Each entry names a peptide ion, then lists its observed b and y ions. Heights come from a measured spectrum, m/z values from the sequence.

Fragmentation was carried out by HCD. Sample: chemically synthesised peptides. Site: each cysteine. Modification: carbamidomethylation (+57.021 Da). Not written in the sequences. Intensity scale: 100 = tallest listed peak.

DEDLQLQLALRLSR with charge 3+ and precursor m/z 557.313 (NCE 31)
<175.119, 5.22> <y1>
<245.077, 23.52> <b2>
<358.232, 4.60> <y6^2+>
<360.104, 33.33> <b3>
<414.774, 6.94> <y7^2+>
<473.188, 3.32> <b4>
<478.804, 17.53> <y8^2+>
<535.346, 52.05> <y9^2+>
<599.375, 81.69> <y10^2+>
<655.917, 40.53> <y11^2+>
<713.430, 100.00> <y12^2+>

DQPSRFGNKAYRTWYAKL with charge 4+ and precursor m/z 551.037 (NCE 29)
<132.102, 11.97> <y1>
<244.093, 20.23> <b2>
<260.197, 5.97> <y2>
<331.234, 1.64> <y3>
<469.266, 1.98> <y7^2+>
<507.923, 1.85> <b13^3+>
<586.317, 3.33> <y9^2+>
<621.000, 2.84> <y15^3+>
<650.364, 1.26> <y10^2+>
<653.351, 100.00> <y16^3+>
<680.377, 0.92> <y5>
<761.381, 5.13> <b13^2+>
<971.471, 1.44> <b16^2+>

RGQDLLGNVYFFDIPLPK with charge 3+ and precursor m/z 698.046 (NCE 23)
<147.113, 9.01> <y1>
<244.166, 74.80> <y2>
<342.188, 7.20> <b3>
<342.195, 7.20> <b6^2+>
<370.706, 5.37> <b7^2+>
<415.245, 5.14> <y7^2+>
<427.728, 38.82> <b8^2+>
<454.302, 57.08> <y4>
<457.215, 5.64> <b4>
<477.262, 100.00> <b9^2+>
<488.779, 16.27> <y8^2+>
<558.793, 32.03> <b10^2+>
<567.386, 25.63> <y5>
<570.299, 48.88> <b5>
<570.310, 48.88> <y9^2+>
<632.328, 27.56> <b11^2+>
<682.413, 33.20> <y6>
<683.383, 36.60> <b6>
<740.405, 17.66> <b7>
<763.375, 49.37> <b13^2+>
<819.917, 9.19> <b14^2+>
<829.482, 82.03> <y7>
<854.448, 84.18> <b8>
<868.444, 8.70> <b15^2+>
<953.516, 88.28> <b9>
<976.550, 94.78> <y8>
<1116.580, 34.64> <b10>
<1139.614, 76.12> <y9>
<1263.648, 7.10> <b11>

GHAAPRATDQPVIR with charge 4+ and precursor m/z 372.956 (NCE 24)
<144.605, 1.23> <y2^2+>
<175.119, 29.86> <y1>
<195.088, 53.37> <b2>
<242.666, 46.02> <y4^2+>
<266.125, 22.29> <b3>
<288.203, 98.29> <y2>
<295.662, 2.58> <b6^2+>
<337.162, 13.42> <b4>
<381.704, 8.94> <b8^2+>
<387.271, 66.36> <y3>
<439.217, 69.24> <b9^2+>
<484.324, 100.00> <y4>
<503.247, 74.12> <b10^2+>
<661.353, 1.43> <b7>
<877.427, 6.65> <b9>